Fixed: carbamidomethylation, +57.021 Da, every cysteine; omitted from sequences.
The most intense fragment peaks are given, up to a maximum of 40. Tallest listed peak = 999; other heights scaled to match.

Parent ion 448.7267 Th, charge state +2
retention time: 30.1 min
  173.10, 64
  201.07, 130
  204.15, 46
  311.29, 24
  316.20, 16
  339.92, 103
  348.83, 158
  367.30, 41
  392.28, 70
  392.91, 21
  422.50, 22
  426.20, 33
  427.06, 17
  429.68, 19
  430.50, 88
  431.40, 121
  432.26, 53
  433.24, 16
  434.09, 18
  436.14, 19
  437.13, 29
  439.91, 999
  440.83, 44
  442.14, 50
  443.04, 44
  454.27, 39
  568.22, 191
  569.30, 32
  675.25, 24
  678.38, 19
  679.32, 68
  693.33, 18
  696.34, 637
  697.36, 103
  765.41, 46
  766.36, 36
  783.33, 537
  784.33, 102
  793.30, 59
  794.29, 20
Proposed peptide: ISQNSYGK
P(correct): 0.99
Formula: C38H61N11O14
Theoretical neutral mass: 895.4399 Da
Precursor error: -1.2 ppm
Intensity explained: 84%
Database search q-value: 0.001
Neutral mass: 895.439 Da
Matched peaks:
* 173.10 = a2
* 201.07 = b2
* 204.15 = y2
* 311.29 = b3-18
* 339.92 = y6-18^2+
* 348.83 = y6^2+
* 367.30 = y3
* 392.28 = y7^2+
* 426.20 = b4-17
* 437.13 = y4-17
* 439.91 = precursor-18^2+
* 454.27 = y4
* 568.22 = y5
* 569.30 = y5 13C
* 675.25 = b6-18
* 679.32 = y6-17
* 693.33 = b6
* 696.34 = y6
* 697.36 = y6 13C
* 765.41 = y7-18
* 783.33 = y7
* 784.33 = y7 13C

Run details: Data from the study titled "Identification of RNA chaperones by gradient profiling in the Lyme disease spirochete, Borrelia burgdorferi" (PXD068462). Organism(s): Borreliella burgdorferi. The proteins were cleaved with trypsin. Fragmentation by CID; spectra measured on LTQ Orbitrap Velos. Fragment masses are of low resolution, good to about 0.5 m/z.